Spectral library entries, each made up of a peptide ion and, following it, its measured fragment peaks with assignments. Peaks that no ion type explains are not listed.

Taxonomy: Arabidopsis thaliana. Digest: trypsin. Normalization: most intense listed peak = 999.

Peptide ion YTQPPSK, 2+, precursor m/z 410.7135
147.1125 89 y1
185.0914 14 internal PS
212.1016 16 internal TQ-H2O
230.1129 45 internal TQ
234.1451 68 y2
237.1232 213 a2
247.1073 72 b2-H2O
265.1175 65 b2
269.6524 15 y5-H2O++
313.1867 24 y3-H2O
331.1973 343 y3
375.1632 24 b3-H2O
428.2502 999 y4
538.2984 114 y5-H2O
539.2849 332 y5-NH3
556.3096 75 y5
657.3569 300 y6
Probability: 0.99

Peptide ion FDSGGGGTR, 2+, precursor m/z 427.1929
158.0928 18 y1-NH3
175.1193 53 y1
235.1082 241 a2
259.1405 18 y2-NH3
263.1009 194 b2
333.1870 20 y3
344.6524 12 y8-H2O++
390.2109 68 y4
447.2311 174 y5
487.2270 13 y6-NH3
504.2538 310 y6
573.2729 54 y7-H2O
591.2857 999 y7
688.3018 152 y8-H2O
706.3129 432 y8
Probability: 0.99

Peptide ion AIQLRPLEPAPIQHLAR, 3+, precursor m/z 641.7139
141.1016 41 internal PA-CO
157.1329 179 a2
169.0961 38 internal PA
175.1183 50 y1
183.1481 157 internal PL-CO
185.1276 50 b2
211.1430 39 internal PL
251.1479 27 internal HL
313.1837 40 b3
359.2375 43 y3
417.7477 339 y7++
496.2935 150 y4
582.3694 105 b5
624.3564 339 y5
737.4374 272 y6
834.4877 999 y7
861.4915 60 y15-NH3++
870.0043 262 y15++
905.5240 143 y8
921.5455 694 b8
1002.5818 185 y9
1061.6465 236 a10
1089.6332 450 b10
Probability: 0.99